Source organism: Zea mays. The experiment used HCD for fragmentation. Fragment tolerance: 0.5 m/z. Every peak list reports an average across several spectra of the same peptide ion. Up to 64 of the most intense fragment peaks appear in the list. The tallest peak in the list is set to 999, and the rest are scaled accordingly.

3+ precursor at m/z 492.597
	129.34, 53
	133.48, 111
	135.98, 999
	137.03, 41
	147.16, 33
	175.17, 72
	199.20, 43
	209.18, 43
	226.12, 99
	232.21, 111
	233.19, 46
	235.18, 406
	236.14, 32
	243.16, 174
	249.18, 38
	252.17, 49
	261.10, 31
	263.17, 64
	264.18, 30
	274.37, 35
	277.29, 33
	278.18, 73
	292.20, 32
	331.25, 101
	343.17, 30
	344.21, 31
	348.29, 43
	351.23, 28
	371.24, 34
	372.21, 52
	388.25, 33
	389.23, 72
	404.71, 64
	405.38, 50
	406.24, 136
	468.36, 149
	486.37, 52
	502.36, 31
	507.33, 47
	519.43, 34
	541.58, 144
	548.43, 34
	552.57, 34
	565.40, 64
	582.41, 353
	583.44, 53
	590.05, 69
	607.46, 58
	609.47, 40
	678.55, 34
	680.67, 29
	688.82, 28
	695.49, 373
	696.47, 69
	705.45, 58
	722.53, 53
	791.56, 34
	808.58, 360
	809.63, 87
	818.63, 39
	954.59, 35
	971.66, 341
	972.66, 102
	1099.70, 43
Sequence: VYNQYLINHVGR, 99%
Modifications: none; Theoretical neutral mass: 1474.7681 Da; Intensity explained: 67%
Labelled peaks:
	129.34, 53 (?)
	133.48, 111 (?)
	135.98, 999 (immonium Y)
	137.03, 41 (?)
	147.16, 33 (?)
	175.17, 72 (y1)
	199.20, 43 (?)
	209.18, 43 (?)
	226.12, 99 (?)
	232.21, 111 (y2)
	233.19, 46 (?)
	235.18, 406 (a2)
	236.14, 32 (?)
	243.16, 174 (?)
	249.18, 38 (?)
	252.17, 49 (?)
	261.10, 31 (?)
	263.17, 64 (b2)
	264.18, 30 (?)
	274.37, 35 (?)
	277.29, 33 (?)
	278.18, 73 (?)
	292.20, 32 (?)
	331.25, 101 (y3)
	343.17, 30 (?)
	344.21, 31 (?)
	348.29, 43 (y6 2+)
	351.23, 28 (?)
	371.24, 34 (?)
	372.21, 52 (?)
	388.25, 33 (?)
	389.23, 72 (?)
	404.71, 64 (?)
	405.38, 50 (?)
	406.24, 136 (?)
	468.36, 149 (y4)
	486.37, 52 (y8 2+)
	502.36, 31 (?)
	507.33, 47 (?)
	519.43, 34 (?)
	541.58, 144 (y9-H2O 2+)
	548.43, 34 (?)
	552.57, 34 (?)
	565.40, 64 (y5-NH3)
	582.41, 353 (y5)
	583.44, 53 (y5 isotope)
	590.05, 69 (?)
	607.46, 58 (y10 2+)
	609.47, 40 (?)
	678.55, 34 (?)
	680.67, 29 (?)
	688.82, 28 (?)
	695.49, 373 (y6)
	696.47, 69 (y6 isotope)
	705.45, 58 (?)
	722.53, 53 (?)
	791.56, 34 (y7-NH3)
	808.58, 360 (y7)
	809.63, 87 (y7 isotope)
	818.63, 39 (?)
	954.59, 35 (y8-NH3)
	971.66, 341 (y8)
	972.66, 102 (y8 isotope)
	1099.70, 43 (y9)